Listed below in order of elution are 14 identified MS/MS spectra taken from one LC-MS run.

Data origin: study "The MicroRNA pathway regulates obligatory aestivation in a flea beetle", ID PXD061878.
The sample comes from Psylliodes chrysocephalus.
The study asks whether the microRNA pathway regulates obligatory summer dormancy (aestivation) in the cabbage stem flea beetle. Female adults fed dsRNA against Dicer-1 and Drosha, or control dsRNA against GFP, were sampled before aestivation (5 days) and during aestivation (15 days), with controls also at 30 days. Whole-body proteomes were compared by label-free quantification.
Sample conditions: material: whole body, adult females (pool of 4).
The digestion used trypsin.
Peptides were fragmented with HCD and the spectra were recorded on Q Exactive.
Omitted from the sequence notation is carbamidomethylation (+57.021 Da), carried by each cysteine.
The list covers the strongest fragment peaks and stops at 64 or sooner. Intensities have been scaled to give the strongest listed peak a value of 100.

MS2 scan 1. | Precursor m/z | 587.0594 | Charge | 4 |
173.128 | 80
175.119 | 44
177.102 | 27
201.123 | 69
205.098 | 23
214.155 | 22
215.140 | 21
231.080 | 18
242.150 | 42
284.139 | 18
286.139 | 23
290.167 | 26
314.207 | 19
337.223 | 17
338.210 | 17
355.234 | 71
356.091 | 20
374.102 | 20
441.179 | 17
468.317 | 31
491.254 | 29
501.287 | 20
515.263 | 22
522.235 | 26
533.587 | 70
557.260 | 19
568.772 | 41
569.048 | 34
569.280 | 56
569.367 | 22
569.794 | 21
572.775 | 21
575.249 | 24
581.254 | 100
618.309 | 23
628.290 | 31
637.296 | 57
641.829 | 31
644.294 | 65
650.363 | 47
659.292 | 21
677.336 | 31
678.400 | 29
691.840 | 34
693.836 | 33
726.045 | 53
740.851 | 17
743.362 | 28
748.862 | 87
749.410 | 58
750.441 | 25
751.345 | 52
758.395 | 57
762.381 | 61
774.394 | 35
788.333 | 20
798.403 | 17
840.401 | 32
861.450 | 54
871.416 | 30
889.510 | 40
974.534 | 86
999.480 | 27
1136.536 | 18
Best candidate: APIRPDVVNFVHQQVSMNHR with an M+1 precursor
Confidence: 99%
Alternatives: none close
Peak assignments: 175.12: y1, 557.26: y4, 644.29: y5, 743.36: y6, 871.42: y7, 999.48: y8, 1136.54: y9, 568.77: y9²⁺, 618.31: y10²⁺, 691.84: y11²⁺, 748.86: y12²⁺, 798.40: y13²⁺, 726.05: y18³⁺, 758.40: y19³⁺, 569.05: y19⁴⁺, 650.36: b6, 205.10: y3-NH3²⁺

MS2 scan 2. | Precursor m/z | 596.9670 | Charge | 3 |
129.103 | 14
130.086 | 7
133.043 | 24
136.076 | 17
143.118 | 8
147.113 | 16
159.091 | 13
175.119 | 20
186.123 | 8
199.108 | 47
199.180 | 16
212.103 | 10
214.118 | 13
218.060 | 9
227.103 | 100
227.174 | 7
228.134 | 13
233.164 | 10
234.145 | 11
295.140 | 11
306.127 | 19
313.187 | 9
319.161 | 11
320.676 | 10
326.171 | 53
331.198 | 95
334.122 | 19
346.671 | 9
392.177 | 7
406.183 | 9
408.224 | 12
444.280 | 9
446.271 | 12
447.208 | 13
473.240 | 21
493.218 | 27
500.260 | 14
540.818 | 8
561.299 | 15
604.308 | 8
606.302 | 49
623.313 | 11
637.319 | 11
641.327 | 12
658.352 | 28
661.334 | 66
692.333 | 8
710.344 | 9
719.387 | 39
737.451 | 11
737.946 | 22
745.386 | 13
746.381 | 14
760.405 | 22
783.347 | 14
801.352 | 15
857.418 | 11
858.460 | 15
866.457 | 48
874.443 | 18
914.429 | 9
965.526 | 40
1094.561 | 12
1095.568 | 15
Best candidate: NPTLGGTCLNVGCIPSK with an M+1 precursor
Confidence: 99%
Alternatives: none close
Peak assignments: 147.11: y1, 234.15: y2, 331.20: y3, 444.28: y4, 604.31: y5, 661.33: y6, 760.41: y7, 874.44: y8, 212.10: b2, 641.33: b7, 801.35: b8, 914.43: b9, 129.10: y1-H2O, 130.09: y1-NH3, 313.19: y3-H2O, 857.42: y8-NH3, 295.14: b3-H2O, 408.22: b4-H2O, 623.31: b7-H2O, 783.35: b8-H2O, 228.13: internal-LGG, 133.04: C(cam) immonium

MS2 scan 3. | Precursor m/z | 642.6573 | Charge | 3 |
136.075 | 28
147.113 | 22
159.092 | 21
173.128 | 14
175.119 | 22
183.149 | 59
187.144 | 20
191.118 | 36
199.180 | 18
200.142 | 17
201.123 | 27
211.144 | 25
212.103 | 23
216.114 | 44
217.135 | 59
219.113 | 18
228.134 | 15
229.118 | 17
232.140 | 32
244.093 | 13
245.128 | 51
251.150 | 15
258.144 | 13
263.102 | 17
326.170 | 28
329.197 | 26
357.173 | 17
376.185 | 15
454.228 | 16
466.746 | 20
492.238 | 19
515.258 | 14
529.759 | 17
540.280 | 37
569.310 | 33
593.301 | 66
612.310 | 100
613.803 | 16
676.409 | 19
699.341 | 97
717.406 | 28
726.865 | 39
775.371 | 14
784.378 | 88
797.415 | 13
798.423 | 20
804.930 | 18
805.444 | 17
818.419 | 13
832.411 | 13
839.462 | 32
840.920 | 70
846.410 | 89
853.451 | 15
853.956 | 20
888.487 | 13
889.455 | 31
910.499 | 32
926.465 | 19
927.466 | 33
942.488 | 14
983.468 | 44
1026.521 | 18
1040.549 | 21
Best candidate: FPLDGAVELHFSPGPEGR with an M+1 precursor
Confidence: 99%
Alternatives: none close
Peak assignments: 175.12: y1, 232.14: y2, 515.26: y5, 612.31: y6, 699.34: y7, 846.41: y8, 983.47: y9, 492.24: y9²⁺, 726.87: y14²⁺, 784.38: y15²⁺, 840.92: y16²⁺, 889.46: y17²⁺, 593.30: y17³⁺, 245.13: b2, 942.49: b9, 540.28: b10²⁺, 775.37: y15-H2O²⁺, 832.41: y16-NH3²⁺, 217.14: a2, 183.15: internal-PL-CO, 201.12: internal-LD-CO, 211.14: internal-PL, 228.13: internal-GAV, 229.12: internal-LD, 244.09: internal-DGA, 251.15: internal-LH, 326.17: internal-PLD, 454.23: internal-PLDGA

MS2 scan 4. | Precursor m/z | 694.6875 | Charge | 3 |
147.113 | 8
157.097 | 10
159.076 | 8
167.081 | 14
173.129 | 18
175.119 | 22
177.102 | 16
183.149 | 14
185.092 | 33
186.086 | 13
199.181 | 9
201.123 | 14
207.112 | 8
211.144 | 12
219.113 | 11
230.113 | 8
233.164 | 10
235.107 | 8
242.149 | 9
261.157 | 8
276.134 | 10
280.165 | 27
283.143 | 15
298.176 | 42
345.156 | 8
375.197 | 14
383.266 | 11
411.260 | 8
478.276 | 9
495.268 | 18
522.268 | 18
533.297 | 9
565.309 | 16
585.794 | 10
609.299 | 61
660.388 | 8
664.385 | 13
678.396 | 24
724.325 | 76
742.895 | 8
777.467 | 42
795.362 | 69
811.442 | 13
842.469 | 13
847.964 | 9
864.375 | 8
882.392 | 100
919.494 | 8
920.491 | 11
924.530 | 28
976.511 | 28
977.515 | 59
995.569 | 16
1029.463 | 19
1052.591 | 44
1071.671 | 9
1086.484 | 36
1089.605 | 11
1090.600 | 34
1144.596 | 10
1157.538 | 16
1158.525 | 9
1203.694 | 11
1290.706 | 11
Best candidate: IGAVHSLVFAGFSADSFAER with an M+1 precursor
Confidence: 99%
Alternatives: none close
Peak assignments: 175.12: y1, 375.20: y3, 522.27: y4, 609.30: y5, 724.33: y6, 795.36: y7, 882.39: y8, 1029.46: y9, 1086.48: y10, 242.15: b3, 478.28: b5, 565.31: b6, 678.40: b7, 777.47: b8, 924.53: b9, 995.57: b10, 1052.59: b11, 864.38: y8-H2O, 660.39: b7-H2O, 159.08: internal-SA, 173.13: internal-SL-CO, 201.12: internal-SL, 207.11: internal-FS-CO, 219.11: internal-FA, 235.11: internal-FS, 276.13: internal-FAG

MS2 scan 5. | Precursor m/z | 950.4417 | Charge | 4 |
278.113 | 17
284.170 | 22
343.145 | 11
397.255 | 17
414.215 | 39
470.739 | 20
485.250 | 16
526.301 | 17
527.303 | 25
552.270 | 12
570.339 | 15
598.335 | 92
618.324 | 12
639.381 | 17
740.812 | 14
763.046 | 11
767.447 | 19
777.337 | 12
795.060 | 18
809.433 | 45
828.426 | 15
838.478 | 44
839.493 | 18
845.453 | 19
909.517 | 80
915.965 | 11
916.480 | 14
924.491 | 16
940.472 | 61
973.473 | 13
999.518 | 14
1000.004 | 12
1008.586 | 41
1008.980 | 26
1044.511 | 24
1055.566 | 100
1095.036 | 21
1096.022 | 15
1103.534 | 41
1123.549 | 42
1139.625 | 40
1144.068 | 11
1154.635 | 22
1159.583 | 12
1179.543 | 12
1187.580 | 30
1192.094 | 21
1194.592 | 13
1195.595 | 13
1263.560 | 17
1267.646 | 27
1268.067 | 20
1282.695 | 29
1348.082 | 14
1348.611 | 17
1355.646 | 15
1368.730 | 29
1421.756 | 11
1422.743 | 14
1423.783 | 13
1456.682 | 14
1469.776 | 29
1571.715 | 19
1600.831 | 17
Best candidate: IHYLAPNMYCCGAGTAADTEMTTQMVAAQLELHK with an M+2 precursor
Confidence: 99%
Alternatives: none close
Peak assignments: 284.17: y2, 397.26: y3, 526.30: y4, 639.38: y5, 767.45: y6, 838.48: y7, 909.52: y8, 1008.59: y9, 1139.63: y10, 1368.73: y12, 1469.78: y13, 1600.83: y14, 915.97: y16²⁺, 973.47: y17²⁺, 1008.98: y18²⁺, 1044.51: y19²⁺, 1095.04: y20²⁺, 1123.55: y21²⁺, 1187.58: y23²⁺, 414.22: b3, 527.30: b4, 598.34: b5, 809.43: b7, 940.47: b8, 470.74: b8²⁺, 1103.53: b9, 552.27: b9²⁺, 1263.56: b10, 740.81: b12²⁺, 570.34: a5, 343.15: internal-PNM, 485.25: internal-HYLA

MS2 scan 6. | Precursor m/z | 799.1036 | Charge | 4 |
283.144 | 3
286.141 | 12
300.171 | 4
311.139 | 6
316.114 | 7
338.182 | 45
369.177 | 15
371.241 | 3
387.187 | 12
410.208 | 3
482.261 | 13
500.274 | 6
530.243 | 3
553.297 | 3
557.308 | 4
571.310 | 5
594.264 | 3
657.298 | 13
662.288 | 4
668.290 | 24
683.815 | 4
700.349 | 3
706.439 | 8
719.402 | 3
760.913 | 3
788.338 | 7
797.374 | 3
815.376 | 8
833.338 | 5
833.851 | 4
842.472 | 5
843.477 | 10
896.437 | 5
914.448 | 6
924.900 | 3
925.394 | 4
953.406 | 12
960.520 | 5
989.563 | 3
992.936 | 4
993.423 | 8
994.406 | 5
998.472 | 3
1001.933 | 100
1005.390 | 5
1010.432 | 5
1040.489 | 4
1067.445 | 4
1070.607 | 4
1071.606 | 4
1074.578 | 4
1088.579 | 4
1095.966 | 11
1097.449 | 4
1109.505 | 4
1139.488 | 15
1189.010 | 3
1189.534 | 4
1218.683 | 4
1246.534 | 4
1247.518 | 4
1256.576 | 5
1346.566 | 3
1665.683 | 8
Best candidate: DAVTIAEDVSGMPGTCRPVTEGCMGFDYR with an M+2 precursor
Confidence: 99%
Alternatives: none close
Peak assignments: 338.18: y2, 657.30: y5, 788.34: y6, 1005.39: y8, 924.90: y15²⁺, 953.41: y16²⁺, 1001.93: y17²⁺, 668.29: y17³⁺, 1067.45: y18²⁺, 1095.97: y19²⁺, 1139.49: y20²⁺, 1189.01: y21²⁺, 1246.53: y22²⁺, 1346.57: y24²⁺, 286.14: b3, 387.19: b4, 500.27: b5, 571.31: b6, 700.35: b7, 815.38: b8, 914.45: b9, 1189.53: b12, 992.94: y17-H2O²⁺, 993.42: y17-NH3²⁺, 369.18: b4-H2O, 482.26: b5-H2O, 553.30: b6-H2O, 797.37: b8-H2O, 896.44: b9-H2O, 1040.49: b11-H2O, 316.11: internal-AED, 925.39: y15²⁺ M+1

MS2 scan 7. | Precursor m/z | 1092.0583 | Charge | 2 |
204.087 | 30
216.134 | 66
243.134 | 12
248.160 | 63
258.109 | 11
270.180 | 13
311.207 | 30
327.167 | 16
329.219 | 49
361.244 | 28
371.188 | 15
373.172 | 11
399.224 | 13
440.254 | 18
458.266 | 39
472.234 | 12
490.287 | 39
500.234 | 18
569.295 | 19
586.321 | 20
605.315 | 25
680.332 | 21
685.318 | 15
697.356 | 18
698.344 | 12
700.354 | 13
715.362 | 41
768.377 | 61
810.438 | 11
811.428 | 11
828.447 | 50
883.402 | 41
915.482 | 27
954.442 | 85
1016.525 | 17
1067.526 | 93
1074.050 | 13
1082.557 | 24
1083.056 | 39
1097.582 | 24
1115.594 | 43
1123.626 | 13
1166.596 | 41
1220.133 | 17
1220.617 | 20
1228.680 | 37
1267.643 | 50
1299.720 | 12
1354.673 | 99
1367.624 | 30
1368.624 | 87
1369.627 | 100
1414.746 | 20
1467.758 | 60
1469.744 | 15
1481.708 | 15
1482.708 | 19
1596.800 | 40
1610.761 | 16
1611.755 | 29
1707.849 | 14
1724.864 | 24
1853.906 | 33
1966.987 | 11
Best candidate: SKIEQELSTVIADYDEITK with an M+1 precursor
Confidence: 99%
Alternatives: none close
Peak assignments: 248.16: y2, 361.24: y3, 490.29: y4, 605.32: y5, 768.38: y6, 883.40: y7, 954.44: y8, 1067.53: y9, 1166.60: y10, 1267.64: y11, 1354.67: y12, 1467.76: y13, 1596.80: y14, 1724.86: y15, 1853.91: y16, 1966.99: y17, 216.13: b2, 329.22: b3, 458.27: b4, 586.32: b5, 715.36: b6, 828.45: b7, 915.48: b8, 1016.53: b9, 1115.59: b10, 1228.68: b11, 1299.72: b12, 1414.75: b13, 311.21: b3-H2O, 440.25: b4-H2O, 569.30: b5-NH3, 697.36: b6-H2O, 810.44: b7-H2O, 811.43: b7-NH3, 1097.58: b10-H2O, 1082.56: precursor-H2O²⁺, 1083.06: precursor-NH3²⁺, 243.13: internal-IE, 258.11: internal-EQ, 399.22: internal-VIAD, 500.23: internal-IEQE

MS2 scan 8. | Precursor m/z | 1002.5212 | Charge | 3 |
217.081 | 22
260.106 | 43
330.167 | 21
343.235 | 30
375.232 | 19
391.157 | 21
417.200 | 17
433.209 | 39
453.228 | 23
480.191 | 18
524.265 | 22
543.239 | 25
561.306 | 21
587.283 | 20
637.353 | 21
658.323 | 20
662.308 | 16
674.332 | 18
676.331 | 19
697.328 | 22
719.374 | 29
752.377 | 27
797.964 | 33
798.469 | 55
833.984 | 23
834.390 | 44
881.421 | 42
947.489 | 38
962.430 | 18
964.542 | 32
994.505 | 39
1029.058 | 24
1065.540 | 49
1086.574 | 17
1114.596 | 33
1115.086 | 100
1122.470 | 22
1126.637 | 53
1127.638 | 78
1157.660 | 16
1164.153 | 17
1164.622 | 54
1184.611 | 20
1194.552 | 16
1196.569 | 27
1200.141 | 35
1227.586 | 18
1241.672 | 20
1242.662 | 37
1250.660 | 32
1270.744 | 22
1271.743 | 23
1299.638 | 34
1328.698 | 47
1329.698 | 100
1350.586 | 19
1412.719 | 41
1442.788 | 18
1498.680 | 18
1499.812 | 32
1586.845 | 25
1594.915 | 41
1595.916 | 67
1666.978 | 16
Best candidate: FGLDATAVGDEGGFAPN(deam)ILNNKEGLELIK with an M+2 precursor
Confidence: 85%
Alternatives: something unlisted 15%
Peak assignments: 1157.66: y10, 1270.74: y11, 1595.92: y14, 798.47: y14²⁺, 1666.98: y15, 833.98: y15²⁺, 964.54: y18²⁺, 1029.06: y19²⁺, 1086.57: y20²⁺, 1115.09: y21²⁺, 1164.62: y22²⁺, 1200.14: y23²⁺, 1250.66: y24²⁺, 433.21: b4, 676.33: b7, 1241.67: y24-H2O²⁺, 587.28: b6-H2O, 658.32: b7-H2O, 1271.74: y11 M+1

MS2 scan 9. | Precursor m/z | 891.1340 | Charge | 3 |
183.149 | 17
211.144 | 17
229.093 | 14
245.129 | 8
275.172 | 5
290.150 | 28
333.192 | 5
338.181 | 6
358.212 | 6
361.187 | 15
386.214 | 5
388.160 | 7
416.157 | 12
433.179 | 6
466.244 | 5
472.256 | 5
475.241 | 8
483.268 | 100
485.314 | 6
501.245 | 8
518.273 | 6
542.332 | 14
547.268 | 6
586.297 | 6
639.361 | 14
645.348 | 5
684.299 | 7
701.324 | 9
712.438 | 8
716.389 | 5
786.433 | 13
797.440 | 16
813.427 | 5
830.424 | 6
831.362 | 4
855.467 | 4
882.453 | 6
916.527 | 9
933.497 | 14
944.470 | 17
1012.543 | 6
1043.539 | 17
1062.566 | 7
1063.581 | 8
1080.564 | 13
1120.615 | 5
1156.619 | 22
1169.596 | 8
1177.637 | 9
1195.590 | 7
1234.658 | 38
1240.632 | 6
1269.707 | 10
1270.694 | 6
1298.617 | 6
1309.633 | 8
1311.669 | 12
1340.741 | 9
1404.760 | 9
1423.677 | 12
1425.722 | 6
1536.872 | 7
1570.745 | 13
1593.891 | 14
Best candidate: AAFAWTTDNVGPVAILVNNAGIHYR with an M+1 precursor
Confidence: 99%
Alternatives: none close
Peak assignments: 338.18: y2, 475.24: y3, 645.35: y5, 716.39: y6, 830.42: y7, 944.47: y8, 1043.54: y9, 1156.62: y10, 1269.71: y11, 1340.74: y12, 1536.87: y14, 1593.89: y15, 797.44: y15²⁺, 1062.57: y20²⁺, 290.15: b3, 361.19: b4, 547.27: b5, 333.19: a4

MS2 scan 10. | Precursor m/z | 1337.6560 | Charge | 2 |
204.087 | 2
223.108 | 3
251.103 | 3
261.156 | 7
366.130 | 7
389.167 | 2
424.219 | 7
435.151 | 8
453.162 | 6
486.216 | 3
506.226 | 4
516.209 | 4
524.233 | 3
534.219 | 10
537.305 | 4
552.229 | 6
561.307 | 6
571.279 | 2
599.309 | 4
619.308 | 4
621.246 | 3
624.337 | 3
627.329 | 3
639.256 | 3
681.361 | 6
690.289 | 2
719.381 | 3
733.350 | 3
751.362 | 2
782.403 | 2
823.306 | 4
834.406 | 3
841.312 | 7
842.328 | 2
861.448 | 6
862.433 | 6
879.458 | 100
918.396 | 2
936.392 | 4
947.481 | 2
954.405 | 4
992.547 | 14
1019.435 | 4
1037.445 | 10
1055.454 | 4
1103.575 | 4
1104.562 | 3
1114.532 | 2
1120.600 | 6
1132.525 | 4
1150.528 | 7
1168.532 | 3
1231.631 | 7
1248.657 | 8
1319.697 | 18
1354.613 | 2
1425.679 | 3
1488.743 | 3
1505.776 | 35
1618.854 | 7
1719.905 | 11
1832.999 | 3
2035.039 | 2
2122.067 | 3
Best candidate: SYDSVSSDITIWAQQIPTGSLYNK with an M+1 precursor
Confidence: 99%
Alternatives: none close
Peak assignments: 261.16: y2, 424.22: y3, 537.31: y4, 624.34: y5, 681.36: y6, 782.40: y7, 879.46: y8, 992.55: y9, 1120.60: y10, 1248.66: y11, 1319.70: y12, 1505.78: y13, 1618.85: y14, 1719.91: y15, 1833.00: y16, 2035.04: y18, 2122.07: y19, 251.10: b2, 366.13: b3, 453.16: b4, 552.23: b5, 639.26: b6, 841.31: b8, 954.41: b9, 1055.45: b10, 1168.53: b11, 1354.61: b12, 861.45: y8-H2O, 862.43: y8-NH3, 1103.58: y10-NH3, 1231.63: y11-NH3, 1488.74: y13-NH3, 435.15: b4-H2O, 534.22: b5-H2O, 621.25: b6-H2O, 823.31: b8-H2O, 936.39: b9-H2O, 1037.45: b10-H2O, 1150.53: b11-H2O, 223.11: a2, 524.23: a5, 389.17: internal-DSVS, 619.31: internal-PTGSLY

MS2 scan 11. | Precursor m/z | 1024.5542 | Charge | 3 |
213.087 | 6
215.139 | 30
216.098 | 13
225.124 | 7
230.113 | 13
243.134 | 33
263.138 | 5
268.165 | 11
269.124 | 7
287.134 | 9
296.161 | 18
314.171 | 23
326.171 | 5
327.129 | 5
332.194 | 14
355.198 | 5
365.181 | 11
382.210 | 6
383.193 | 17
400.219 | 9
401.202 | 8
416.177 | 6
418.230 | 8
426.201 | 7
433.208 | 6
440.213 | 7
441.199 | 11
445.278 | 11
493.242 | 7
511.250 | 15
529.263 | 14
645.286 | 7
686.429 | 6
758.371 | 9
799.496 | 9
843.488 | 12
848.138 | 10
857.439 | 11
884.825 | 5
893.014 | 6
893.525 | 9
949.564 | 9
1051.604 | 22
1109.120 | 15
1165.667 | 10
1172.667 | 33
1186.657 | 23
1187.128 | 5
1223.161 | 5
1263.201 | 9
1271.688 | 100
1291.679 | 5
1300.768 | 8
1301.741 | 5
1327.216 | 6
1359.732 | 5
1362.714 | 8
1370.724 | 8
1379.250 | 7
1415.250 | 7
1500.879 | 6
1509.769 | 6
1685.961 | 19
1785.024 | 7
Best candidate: ELASQPDIDGFLVGGASLKPEFIQIINAK with an M+1 precursor
Confidence: 99%
Alternatives: none close
Peak assignments: 332.19: y3, 445.28: y4, 686.43: y6, 799.50: y7, 1172.67: y10, 1300.77: y11, 1500.88: y13, 1685.96: y16, 843.49: y16²⁺, 1785.02: y17, 893.01: y17²⁺, 949.56: y18²⁺, 1051.60: y20²⁺, 1109.12: y21²⁺, 1165.67: y22²⁺, 1223.16: y23²⁺, 1271.69: y24²⁺, 1379.25: y26²⁺, 243.13: b2, 314.17: b3, 401.20: b4, 529.26: b5, 1263.20: y24-NH3²⁺, 1327.22: y25-NH3²⁺, 1370.72: y26-NH3²⁺, 225.12: b2-H2O, 296.16: b3-H2O, 383.19: b4-H2O, 511.25: b5-H2O, 215.14: a2, 213.09: internal-PD, 216.10: internal-SQ, 269.12: internal-ASQ-H2O, 287.13: internal-ASQ, 326.17: internal-PDI, 355.20: internal-KPE, 400.22: internal-LASQ, 433.21: internal-IDGF, 441.20: internal-PDID, 645.29: internal-PDIDGF

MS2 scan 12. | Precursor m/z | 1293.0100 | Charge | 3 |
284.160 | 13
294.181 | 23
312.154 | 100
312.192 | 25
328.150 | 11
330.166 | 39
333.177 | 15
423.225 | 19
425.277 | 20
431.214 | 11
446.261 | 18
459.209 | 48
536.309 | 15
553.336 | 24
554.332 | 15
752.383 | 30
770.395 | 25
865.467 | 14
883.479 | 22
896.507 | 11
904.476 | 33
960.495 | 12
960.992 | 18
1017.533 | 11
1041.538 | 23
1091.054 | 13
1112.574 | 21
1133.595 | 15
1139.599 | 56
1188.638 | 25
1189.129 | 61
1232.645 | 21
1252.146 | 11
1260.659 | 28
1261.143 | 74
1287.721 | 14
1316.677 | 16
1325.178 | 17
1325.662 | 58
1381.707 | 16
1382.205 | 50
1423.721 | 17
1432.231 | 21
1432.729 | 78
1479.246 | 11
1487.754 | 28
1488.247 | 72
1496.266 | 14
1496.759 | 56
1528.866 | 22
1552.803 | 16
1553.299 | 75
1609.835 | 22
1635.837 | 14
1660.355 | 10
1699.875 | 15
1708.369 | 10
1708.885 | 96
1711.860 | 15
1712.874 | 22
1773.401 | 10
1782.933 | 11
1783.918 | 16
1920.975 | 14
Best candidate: DTIEPTLLQTLEGSPVFLHAGPFAN(deam)IAHGSNSIIADK with an M+2 precursor
Confidence: 90%
Alternatives: none close
Peak assignments: 333.18: y3, 446.26: y4, 904.48: y9, 1041.54: y10, 1712.87: y17, 1783.92: y18, 1920.98: y19, 960.99: y19²⁺, 1017.53: y20²⁺, 1091.05: y21²⁺, 1189.13: y23²⁺, 1261.14: y25²⁺, 1432.73: y28²⁺, 1496.76: y29²⁺, 1553.30: y30²⁺, 1609.84: y31²⁺, 1660.36: y32²⁺, 1708.89: y33²⁺, 1773.40: y34²⁺, 330.17: b3, 459.21: b4, 770.40: b7, 883.48: b8, 1112.57: b10, 1232.65: b23²⁺, 1325.66: b25²⁺, 1382.21: b26²⁺, 1252.15: y25-H2O²⁺, 1423.72: y28-H2O²⁺, 1487.75: y29-H2O²⁺, 1488.25: y29-NH3²⁺, 1699.88: y33-H2O²⁺, 312.15: b3-H2O, 752.38: b7-H2O, 865.47: b8-H2O, 1316.68: b25-H2O²⁺, 431.21: a4, 284.16: internal-SPV, 294.18: internal-PTL-H2O, 312.19: internal-PTL, 328.15: internal-EPT, 425.28: internal-PTLL, 553.34: internal-PTLLQ

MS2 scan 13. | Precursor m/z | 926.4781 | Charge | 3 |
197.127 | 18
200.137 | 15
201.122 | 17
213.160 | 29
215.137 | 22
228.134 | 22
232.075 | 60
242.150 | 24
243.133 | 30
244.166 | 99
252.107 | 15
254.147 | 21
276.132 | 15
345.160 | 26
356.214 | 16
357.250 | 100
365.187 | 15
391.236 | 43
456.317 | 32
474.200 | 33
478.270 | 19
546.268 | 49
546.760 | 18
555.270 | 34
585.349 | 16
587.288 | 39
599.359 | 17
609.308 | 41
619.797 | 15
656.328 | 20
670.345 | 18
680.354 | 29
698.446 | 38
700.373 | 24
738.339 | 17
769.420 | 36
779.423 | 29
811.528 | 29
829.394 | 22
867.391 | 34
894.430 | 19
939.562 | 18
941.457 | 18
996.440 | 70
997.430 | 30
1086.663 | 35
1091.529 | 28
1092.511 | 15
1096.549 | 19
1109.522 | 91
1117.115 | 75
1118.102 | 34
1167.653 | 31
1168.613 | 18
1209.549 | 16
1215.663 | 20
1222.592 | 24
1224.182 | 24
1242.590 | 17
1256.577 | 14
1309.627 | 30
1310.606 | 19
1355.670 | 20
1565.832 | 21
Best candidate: ACIELIEKPMGILSILEEESMFPK
Confidence: 99%
Alternatives: none close
Peak assignments: 244.17: y2, 391.24: y3, 609.31: y5, 738.34: y6, 867.39: y7, 996.44: y8, 1109.52: y9, 555.27: y9²⁺, 1222.59: y10, 1309.63: y11, 232.08: b2, 345.16: b3, 474.20: b4, 587.29: b5, 700.37: b6, 1092.51: y9-NH3, 546.27: y9-H2O²⁺, 546.76: y9-NH3²⁺, 769.42: b14-H2O²⁺, 201.12: internal-LS, 243.13: internal-IE

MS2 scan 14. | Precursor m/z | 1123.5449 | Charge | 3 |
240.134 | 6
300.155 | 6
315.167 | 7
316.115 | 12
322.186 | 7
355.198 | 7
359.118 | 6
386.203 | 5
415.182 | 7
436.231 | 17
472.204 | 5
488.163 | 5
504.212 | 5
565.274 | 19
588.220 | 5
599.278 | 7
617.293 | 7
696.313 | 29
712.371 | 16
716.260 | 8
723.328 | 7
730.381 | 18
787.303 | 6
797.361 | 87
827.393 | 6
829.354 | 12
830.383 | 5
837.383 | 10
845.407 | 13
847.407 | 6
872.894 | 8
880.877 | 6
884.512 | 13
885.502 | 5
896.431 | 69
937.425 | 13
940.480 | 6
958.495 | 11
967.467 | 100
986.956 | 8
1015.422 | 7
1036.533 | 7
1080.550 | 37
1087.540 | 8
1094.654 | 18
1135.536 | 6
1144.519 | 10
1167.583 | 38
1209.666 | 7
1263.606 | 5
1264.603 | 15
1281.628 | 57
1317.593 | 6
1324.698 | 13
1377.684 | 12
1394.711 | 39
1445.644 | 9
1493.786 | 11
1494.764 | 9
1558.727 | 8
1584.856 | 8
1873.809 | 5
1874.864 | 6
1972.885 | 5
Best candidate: EKMDLIDLEDDQIDAEVLNSLAVTMENFR with an M+2 precursor
Confidence: 99%
Alternatives: none close
Peak assignments: 322.19: y2, 436.23: y3, 565.27: y4, 696.31: y5, 797.36: y6, 896.43: y7, 967.47: y8, 1080.55: y9, 1167.58: y10, 1281.63: y11, 1394.71: y12, 1493.79: y13, 504.21: b4, 617.29: b5, 730.38: b6, 845.41: b7, 958.50: b8, 1087.54: b9, 1317.59: b11, 1445.64: b12, 723.33: b12²⁺, 1558.73: b13, 837.38: b14²⁺, 872.89: b15²⁺, 937.43: b16²⁺, 986.96: b17²⁺, 1263.61: y11-H2O, 1264.60: y11-NH3, 1377.68: y12-NH3, 240.13: b2-H2O, 712.37: b6-H2O, 827.39: b7-H2O, 940.48: b8-H2O, 300.16: internal-IDA, 315.17: internal-LNS, 316.12: internal-DAE, 359.12: internal-DDQ, 386.20: internal-NSLA, 415.18: internal-DAEV, 472.20: internal-DDQI, 488.16: internal-EDDQ